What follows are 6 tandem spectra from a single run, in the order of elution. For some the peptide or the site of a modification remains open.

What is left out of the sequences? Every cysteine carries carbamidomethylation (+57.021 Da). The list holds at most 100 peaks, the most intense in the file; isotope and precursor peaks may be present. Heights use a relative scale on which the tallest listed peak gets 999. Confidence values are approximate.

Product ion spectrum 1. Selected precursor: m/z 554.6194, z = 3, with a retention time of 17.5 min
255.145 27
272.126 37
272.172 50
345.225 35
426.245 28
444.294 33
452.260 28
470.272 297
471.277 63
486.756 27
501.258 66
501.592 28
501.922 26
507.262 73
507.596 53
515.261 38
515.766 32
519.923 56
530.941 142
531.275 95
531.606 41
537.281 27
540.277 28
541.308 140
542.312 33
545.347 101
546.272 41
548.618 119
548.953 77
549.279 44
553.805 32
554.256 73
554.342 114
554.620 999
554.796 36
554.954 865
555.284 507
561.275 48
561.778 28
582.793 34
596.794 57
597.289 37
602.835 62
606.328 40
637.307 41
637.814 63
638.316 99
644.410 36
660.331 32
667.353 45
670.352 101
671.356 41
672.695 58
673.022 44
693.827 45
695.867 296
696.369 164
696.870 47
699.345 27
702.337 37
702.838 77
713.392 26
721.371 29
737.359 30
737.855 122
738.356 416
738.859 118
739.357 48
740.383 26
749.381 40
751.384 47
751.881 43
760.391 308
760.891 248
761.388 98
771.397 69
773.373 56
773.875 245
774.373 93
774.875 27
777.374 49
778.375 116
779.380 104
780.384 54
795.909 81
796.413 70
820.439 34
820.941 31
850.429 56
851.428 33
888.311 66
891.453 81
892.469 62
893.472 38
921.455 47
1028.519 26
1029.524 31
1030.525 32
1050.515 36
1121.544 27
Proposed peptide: unassigned

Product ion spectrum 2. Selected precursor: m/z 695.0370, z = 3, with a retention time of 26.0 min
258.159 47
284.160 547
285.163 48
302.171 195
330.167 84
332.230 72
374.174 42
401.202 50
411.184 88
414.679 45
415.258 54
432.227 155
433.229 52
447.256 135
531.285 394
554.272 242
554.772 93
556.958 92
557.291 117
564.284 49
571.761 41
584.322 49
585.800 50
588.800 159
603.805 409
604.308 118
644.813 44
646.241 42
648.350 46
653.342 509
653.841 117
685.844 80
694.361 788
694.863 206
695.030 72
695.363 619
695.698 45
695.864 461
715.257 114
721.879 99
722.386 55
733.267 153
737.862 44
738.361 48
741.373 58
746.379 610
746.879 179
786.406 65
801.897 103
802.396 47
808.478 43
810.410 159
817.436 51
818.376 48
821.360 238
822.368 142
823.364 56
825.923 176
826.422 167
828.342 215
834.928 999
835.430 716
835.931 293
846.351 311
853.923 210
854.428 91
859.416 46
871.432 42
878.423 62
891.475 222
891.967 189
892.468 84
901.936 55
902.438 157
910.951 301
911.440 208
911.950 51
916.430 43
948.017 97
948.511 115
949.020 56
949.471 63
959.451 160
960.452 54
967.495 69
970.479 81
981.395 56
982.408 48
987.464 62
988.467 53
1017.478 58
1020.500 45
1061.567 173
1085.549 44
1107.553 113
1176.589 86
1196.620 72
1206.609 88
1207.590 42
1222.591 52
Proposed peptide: STILPEFVGHTFAVHN[Deamidated]GKK (very strong)
Chemical formula: C96H147N25O27
Mass error: -0.3 ppm
Fragment annotation:
- 284.16: b3-H2O
- 285.16: b3-H2O iso1
- 302.17: b3
- 332.23: y3
- 374.17: internal PEF
- 415.26: b4
- 447.26: y4
- 584.32: y5
- 648.35: y12++
- 721.88: y13++
- 722.39: y13++ iso1
- 786.41: y14++
- 825.92: y15-H2O++
- 826.42: y15-H2O++ iso1
- 834.93: y15++
- 835.43: y15++ iso1
- 835.93: y15++ iso2
- 891.48: y16++
- 948.02: y17++
- 948.51: y17++ iso1
- 949.02: y17++ iso2
- 1196.62: y11

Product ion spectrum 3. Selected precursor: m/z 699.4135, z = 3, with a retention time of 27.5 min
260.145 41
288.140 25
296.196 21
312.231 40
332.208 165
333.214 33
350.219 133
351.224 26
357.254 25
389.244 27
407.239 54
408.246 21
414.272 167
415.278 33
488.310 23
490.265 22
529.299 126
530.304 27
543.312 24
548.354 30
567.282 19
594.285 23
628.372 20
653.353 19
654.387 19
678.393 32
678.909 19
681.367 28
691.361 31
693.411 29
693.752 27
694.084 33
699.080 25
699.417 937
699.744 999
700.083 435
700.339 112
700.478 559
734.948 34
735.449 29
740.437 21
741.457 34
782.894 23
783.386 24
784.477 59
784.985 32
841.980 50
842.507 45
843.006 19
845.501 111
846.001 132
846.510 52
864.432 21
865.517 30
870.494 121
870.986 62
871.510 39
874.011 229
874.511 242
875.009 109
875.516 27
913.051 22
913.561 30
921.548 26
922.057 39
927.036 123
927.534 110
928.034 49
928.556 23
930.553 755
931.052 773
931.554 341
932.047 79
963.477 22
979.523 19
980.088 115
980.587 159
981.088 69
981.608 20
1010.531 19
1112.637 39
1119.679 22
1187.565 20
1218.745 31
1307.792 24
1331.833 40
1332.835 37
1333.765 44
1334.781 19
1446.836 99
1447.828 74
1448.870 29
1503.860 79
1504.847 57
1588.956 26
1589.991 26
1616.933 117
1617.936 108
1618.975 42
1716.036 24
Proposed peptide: HVIGPIATPDRVVLVN[Deamidated]GLPK (very strong)
Chemical formula: C96H162N26O26
Mass error: +1.6 ppm
Fragment annotation:
- 312.23: internal VVL
- 332.21: b3-H2O
- 333.21: b3-H2O iso1
- 350.22: b3
- 351.22: b3 iso1
- 357.25: y3
- 407.24: b4
- 408.25: b4 iso1
- 414.27: y4
- 415.28: y4 iso1
- 529.30: y5
- 530.30: y5 iso1
- 548.35: y10++
- 628.37: y6
- 654.39: y12++
- 678.39: b13++
- 693.41: parent-H2O+++
- 693.75: parent-H2O+++ iso1
- 694.08: parent-H2O+++ iso2
- 699.42: parent+++
- 734.95: b14++
- 735.45: b14++ iso1
- 740.44: y14++
- 741.46: y7
- 784.48: b15++
- 784.99: b15++ iso1
- 841.98: b16++
- 845.50: y16++
- 846.00: y16++ iso1
- 846.51: y16++ iso2
- 870.49: b17++
- 874.01: y17++
- 874.51: y17++ iso1
- 875.01: y17++ iso2
- 875.52: y17++ iso3
- 921.55: y18-H2O++
- 922.06: y18-NH3++
- 927.04: b18++
- 927.53: b18++ iso1
- 928.03: b18++ iso2
- 930.55: y18++
- 931.05: y18++ iso1
- 931.55: y18++ iso2
- 932.05: y18++ iso3
- 980.09: y19++
- 980.59: y19++ iso1
- 981.09: y19++ iso2
- 1307.79: y12

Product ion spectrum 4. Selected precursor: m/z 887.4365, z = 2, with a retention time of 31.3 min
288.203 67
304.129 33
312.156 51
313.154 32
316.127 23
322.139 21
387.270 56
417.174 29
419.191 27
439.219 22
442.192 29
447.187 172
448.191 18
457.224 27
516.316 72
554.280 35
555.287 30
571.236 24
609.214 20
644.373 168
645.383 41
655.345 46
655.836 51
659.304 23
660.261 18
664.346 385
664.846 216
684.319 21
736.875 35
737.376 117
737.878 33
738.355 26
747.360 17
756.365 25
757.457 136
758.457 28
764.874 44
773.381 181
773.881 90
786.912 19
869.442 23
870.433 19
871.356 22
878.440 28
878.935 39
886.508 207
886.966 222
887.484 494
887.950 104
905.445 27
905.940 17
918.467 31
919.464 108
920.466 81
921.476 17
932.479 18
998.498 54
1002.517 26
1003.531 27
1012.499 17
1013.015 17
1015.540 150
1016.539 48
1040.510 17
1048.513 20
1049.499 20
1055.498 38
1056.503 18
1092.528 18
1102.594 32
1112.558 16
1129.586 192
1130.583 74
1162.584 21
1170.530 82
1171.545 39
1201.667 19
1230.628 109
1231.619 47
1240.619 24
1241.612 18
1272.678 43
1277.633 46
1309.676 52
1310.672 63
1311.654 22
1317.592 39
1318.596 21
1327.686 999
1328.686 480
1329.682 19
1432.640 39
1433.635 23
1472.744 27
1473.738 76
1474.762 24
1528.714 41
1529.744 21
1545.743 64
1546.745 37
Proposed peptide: DIW[Dioxidation]PTNEEIQEVIR (strong)
Chemical formula: C77H120N20O28
Mass error: +0.2 ppm
Fragment annotation:
- 288.20: y2
- 316.13: internal W[Dioxidation]P
- 387.27: y3
- 417.17: internal W[Dioxidation]PT
- 419.19: a3
- 442.19: internal PTNE
- 447.19: b3
- 448.19: b3 iso1
- 516.32: y4
- 571.24: internal PTNEE
- 644.37: y5
- 655.35: y11-H2O++
- 655.84: y11-NH3++
- 664.35: y11++
- 664.85: y11++ iso1
- 684.32: internal PTNEEI
- 757.46: y6
- 758.46: y6 iso1
- 764.87: y12-NH3++
- 773.38: y12++
- 773.88: y12++ iso1
- 1015.54: y8
- 1016.54: y8 iso1
- 1112.56: y9-NH3
- 1129.59: y9
- 1130.58: y9 iso1
- 1230.63: y10
- 1309.68: y11-H2O
- 1310.67: y11-H2O iso1
- 1327.69: y11
- 1328.69: y11 iso1
- 1329.68: y11 iso2
- 1545.74: y12
- 1546.75: y12 iso1

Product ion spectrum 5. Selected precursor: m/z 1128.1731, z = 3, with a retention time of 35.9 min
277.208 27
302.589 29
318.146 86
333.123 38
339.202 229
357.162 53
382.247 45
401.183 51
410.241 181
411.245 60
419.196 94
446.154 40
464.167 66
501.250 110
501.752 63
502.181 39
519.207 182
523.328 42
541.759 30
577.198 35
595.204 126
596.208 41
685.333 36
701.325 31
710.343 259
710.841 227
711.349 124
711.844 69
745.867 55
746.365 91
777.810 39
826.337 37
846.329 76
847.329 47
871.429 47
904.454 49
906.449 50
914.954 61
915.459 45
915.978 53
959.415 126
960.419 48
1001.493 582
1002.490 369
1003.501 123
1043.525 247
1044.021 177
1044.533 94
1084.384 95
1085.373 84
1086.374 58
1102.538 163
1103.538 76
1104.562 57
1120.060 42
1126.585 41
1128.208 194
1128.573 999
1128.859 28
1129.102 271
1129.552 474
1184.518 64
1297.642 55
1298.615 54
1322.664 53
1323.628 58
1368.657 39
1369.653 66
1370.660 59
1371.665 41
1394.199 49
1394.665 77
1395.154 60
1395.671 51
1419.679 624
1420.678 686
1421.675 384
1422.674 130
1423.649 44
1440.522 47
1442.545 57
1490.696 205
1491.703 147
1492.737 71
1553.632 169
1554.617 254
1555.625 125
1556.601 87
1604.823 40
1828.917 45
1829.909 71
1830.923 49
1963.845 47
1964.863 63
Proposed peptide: MMSGGMPGM[Oxidation]GMPMQLPQIAPGYTPPMGQAAMAK as its M+1 isotope (weak); alternatively MMSGGMPGMGM[Oxidation]PMQ[Deamidated]LPQIAPGYTPPMGQAAMAK (very weak); alternatively MMSGGMPGM[Oxidation]GMPMQ[Deamidated]LPQIAPGYTPPMGQAAMAK (very weak)
Fragment annotation, assuming the first:
- 318.15: internal PGY
- 333.12: internal MSGG
- 339.20: internal QLP
- 357.16: internal PMQ
- 410.24: internal PQIA
- 411.25: internal PQIA iso1
- 419.20: internal PGYT
- 446.15: b5-H2O
- 464.17: b5
- 501.25: y10++
- 501.75: y10++ iso1
- 577.20: b6-H2O
- 595.20: b6
- 596.21: b6 iso1
- 701.33: y14-H2O++
- 710.34: y14++
- 710.84: y14++ iso1
- 711.35: y14++ iso2
- 745.87: y15++
- 746.37: y15++ iso1
- 904.45: y9
- 906.45: y18-NH3++
- 914.95: y18++
- 915.46: y18++ iso1
- 1001.49: y10
- 1002.49: y10 iso1
- 1003.50: y10 iso2
- 1084.38: b11
- 1102.54: y11
- 1103.54: y11 iso1
- 1419.68: y14
- 1420.68: y14 iso1
- 1421.68: y14 iso2
- 1422.67: y14 iso3
- 1440.52: b14
- 1490.70: y15
- 1491.70: y15 iso1
- 1553.63: b15
- 1828.92: y18
- 1829.91: y18 iso1
- 1830.92: y18 iso2

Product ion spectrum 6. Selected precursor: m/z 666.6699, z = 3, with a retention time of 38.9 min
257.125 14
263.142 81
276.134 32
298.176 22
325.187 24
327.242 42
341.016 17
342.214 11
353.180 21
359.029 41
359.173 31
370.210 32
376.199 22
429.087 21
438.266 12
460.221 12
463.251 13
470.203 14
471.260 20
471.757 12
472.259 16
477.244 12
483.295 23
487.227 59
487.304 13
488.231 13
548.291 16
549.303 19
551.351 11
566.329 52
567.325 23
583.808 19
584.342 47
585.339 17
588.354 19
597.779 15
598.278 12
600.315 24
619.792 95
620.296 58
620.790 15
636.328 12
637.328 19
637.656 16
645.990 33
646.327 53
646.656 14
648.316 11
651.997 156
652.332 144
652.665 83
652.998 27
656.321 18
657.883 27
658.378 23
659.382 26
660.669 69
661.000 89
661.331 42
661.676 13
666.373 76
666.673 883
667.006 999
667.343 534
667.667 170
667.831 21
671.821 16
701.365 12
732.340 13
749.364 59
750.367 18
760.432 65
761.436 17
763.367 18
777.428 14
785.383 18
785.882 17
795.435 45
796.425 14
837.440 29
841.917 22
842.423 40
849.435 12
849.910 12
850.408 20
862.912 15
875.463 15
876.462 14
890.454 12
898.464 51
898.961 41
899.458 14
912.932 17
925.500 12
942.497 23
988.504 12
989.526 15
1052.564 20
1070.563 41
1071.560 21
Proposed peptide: TTLLNLIGCVDTATGGVVR plus a calcium ion in place of two protons (+37.947 Da), site not determined (weak)
Fragment annotation:
- 298.18: b3-H2O
- 487.30: y5
- 588.35: y6
- 659.38: y7
- 660.67: parent-H2O+++
- 661.00: parent-H2O+++ iso1
- 661.33: parent-H2O+++ iso2
- 671.82: y13++
- 760.43: y8
- 761.44: y8 iso1
- 785.38: y15++
- 785.88: y15++ iso1
- 841.92: y16++
- 842.42: y16++ iso1
- 898.46: y17++
- 898.96: y17++ iso1
- 899.46: y17++ iso2

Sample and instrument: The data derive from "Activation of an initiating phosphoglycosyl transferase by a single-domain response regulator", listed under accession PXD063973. This one is from Myxococcus xanthus DK 1622. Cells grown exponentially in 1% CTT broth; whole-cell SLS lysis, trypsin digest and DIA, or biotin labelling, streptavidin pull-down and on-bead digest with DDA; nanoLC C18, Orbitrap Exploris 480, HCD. Protein cleavage by trypsin. Data were collected with HCD fragmentation on Orbitrap Exploris 480.